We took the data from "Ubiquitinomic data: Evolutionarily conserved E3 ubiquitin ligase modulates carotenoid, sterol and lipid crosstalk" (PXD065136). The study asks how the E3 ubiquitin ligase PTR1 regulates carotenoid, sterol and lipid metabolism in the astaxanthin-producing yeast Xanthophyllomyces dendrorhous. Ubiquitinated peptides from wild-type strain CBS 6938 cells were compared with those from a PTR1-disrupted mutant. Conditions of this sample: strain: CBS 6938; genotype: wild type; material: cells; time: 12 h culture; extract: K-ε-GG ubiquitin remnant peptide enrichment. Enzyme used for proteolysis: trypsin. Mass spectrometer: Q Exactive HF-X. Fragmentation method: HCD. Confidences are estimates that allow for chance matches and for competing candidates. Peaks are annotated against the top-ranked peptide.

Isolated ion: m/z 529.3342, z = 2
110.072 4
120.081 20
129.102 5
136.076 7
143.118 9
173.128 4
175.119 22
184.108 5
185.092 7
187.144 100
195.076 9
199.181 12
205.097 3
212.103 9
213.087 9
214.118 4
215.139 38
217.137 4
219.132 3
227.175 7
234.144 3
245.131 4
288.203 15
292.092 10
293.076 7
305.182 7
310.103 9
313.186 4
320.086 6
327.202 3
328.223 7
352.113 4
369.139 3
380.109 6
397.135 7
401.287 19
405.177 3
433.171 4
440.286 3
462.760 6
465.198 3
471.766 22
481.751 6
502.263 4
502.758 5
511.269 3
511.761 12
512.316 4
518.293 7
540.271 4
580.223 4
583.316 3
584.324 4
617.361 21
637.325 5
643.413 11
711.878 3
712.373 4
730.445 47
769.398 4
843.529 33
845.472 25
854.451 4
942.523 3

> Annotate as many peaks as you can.
234.144: y2 +SK
305.182: y3 +A
518.293: y5 +NV
617.361: y6 +V
730.445: y7 +I
843.529: y8 +L
215.139: b2 +TI
328.223: b3 +L
129.102: y1-18
187.144: a2
199.181: internal IL-28
214.118: internal VN
227.175: internal IL
313.186: internal VNV
327.202: internal IVN
440.286: internal LIVN

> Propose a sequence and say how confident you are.
TILIVNVASK
Confidence in the match: 99%

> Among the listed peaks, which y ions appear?
y2, y3, y5, y6, y7 and y8.

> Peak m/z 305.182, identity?
mz=305.182; ion=y3; description=the last 3 residues (ASK), charge 1+

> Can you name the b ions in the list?
b2 and b3.